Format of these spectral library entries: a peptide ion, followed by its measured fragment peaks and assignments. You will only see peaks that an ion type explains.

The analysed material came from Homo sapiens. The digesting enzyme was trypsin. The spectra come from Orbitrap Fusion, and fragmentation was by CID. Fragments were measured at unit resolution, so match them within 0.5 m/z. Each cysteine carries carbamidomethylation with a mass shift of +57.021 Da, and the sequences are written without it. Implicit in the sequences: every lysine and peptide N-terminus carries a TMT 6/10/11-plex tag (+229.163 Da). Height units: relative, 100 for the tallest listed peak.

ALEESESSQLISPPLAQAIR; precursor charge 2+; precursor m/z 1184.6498
543.26 7 b_3
672.34 10 b_4
759.44 8 b_5
865.57 94 y_8
866.50 9 y_8 isotope
870.35 5 b_6-H2O
888.44 15 b_6
952.61 100 y_9
953.62 10 y_9 isotope
957.48 5 b_7-H2O
975.51 16 b_7
1044.47 7 b_8-H2O
1065.57 29 y_10
1160.73 6 y_11-H2O
1162.65 7 a_9
1172.58 9 b_9-H2O
1175.61 10 precursor-H2O++
1178.83 7 y_11
1190.61 10 b_9
1191.56 7 b_9 isotope
1303.70 32 b_10
1306.77 6 y_12
1388.80 7 a_11
1393.89 7 y_13
1394.86 4 y_13 isotope
1398.75 5 b_11-H2O
1416.80 54 b_11
1417.84 6 b_11 isotope
1480.86 12 y_14
1485.80 17 b_12-H2O
1503.86 40 b_12
1504.99 13 b_12 isotope
1609.92 7 y_15
1696.91 11 y_16
1825.99 6 y_17
Probability correct: 99%

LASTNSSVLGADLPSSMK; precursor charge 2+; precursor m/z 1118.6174
343.14 5 b_1
376.26 12 y_1
414.26 5 b_2
507.24 7 y_2
594.35 8 y_3
602.34 7 b_4
716.44 15 b_5
778.46 80 y_5
779.48 14 y_5 isotope
803.54 15 b_6
862.48 6 a_7
872.62 7 b_7-H2O
890.54 23 b_7
891.52 100 y_6
892.56 38 y_6 isotope
971.63 17 b_8-H2O
989.61 32 b_8
990.54 15 b_8 isotope
1006.58 13 y_7
1007.55 8 y_7 isotope
1077.68 10 y_8
1085.49 6 b_9-NH3
1102.65 39 b_9
1103.63 17 b_9 isotope
1134.68 30 y_9
1135.65 16 y_9 isotope
1159.64 14 b_10
1160.66 4 b_10 isotope
1230.68 12 b_11
1231.77 11 b_11 isotope
1247.81 41 y_10
1248.70 26 y_10 isotope
1345.74 56 b_12
1346.76 46 y_11
1347.83 8 y_11 isotope
1430.87 5 a_13
1433.73 8 y_12
1434.84 8 y_12 isotope
1458.84 33 b_13
1459.86 22 b_13 isotope
1520.74 10 y_13
1521.77 7 y_13 isotope
1634.97 4 y_14
1822.91 4 y_16
1860.92 5 b_17
Probability correct: 99%

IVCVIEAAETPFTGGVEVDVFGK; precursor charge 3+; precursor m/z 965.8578
376.28 23 y_1
433.38 29 y_2
580.44 16 y_3
679.47 17 y_4
794.40 31 y_5
795.55 15 y_5 isotope
893.48 29 y_6
937.67 39 b_16++
943.55 20 b_6
1014.54 27 b_7
1022.60 48 y_7
1023.71 17 y_7 isotope
1051.68 18 b_18++
1085.66 23 b_8
1214.65 32 b_9
1215.73 31 b_9 isotope
1235.64 24 y_10
1260.92 34 b_22++
1315.74 100 b_10
1316.74 31 b_10 isotope
Probability correct: 99%